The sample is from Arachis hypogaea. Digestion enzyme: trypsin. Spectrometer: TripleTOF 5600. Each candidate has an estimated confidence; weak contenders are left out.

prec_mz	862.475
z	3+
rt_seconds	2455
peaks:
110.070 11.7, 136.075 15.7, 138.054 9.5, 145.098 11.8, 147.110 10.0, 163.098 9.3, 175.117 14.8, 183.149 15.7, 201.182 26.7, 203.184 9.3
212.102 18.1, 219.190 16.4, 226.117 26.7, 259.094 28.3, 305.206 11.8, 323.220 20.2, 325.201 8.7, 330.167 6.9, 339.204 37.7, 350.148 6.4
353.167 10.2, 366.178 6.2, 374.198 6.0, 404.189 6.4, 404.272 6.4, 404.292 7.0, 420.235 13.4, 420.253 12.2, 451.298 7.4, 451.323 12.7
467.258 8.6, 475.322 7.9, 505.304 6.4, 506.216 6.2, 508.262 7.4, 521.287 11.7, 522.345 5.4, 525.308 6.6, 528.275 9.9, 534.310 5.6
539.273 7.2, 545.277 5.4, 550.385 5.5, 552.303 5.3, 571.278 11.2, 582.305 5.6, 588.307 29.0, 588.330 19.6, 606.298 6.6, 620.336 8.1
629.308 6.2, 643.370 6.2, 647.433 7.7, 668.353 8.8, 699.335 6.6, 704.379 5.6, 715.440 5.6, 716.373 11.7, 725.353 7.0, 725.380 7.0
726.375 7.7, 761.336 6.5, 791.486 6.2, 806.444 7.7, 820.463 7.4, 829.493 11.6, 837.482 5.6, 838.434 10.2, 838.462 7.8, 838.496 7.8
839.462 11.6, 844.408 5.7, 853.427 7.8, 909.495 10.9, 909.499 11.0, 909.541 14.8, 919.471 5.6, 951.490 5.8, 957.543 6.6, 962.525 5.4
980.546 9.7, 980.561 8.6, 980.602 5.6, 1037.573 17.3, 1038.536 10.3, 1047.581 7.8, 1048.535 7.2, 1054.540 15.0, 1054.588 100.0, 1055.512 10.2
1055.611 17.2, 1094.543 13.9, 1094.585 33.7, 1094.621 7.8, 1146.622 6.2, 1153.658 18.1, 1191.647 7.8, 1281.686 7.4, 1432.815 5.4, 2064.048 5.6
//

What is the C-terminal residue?
R, that is, arginine.

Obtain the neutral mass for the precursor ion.
In daltons, 2584.403, from (m/z − 1.00728) × 3.

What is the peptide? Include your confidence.
[iTRAQ8plex]-N[Deamidated]TFGLAAGGPLQVPQLQPGTSAR
Match probability: 99%
Could also be: none

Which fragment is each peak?
1094.585 b9, 588.307 y6, 1037.573 b8, 175.117 y1, 420.235 b1, 716.373 y7, 521.287 b2, 571.278 y6-NH3, 909.499 b6, 980.546 b7, 668.353 b3, 1191.647 b10, 838.462 b5, 820.463 b5-H2O, 1281.686 y12, 725.380 b4, 699.335 y7-NH3, 962.525 b7-H2O

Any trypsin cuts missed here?
Zero missed sites.

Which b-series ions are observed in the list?
b1, b2, b3, b4, b5, b6, b7, b8, b9 and b10.

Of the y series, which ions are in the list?
y1, y6, y7 and y12.

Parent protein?
Beta-adaptin-like protein (Ahy_A03g016193, A0A445E2J5), residues 714 to 736; it is shared, with other genes numbering 1.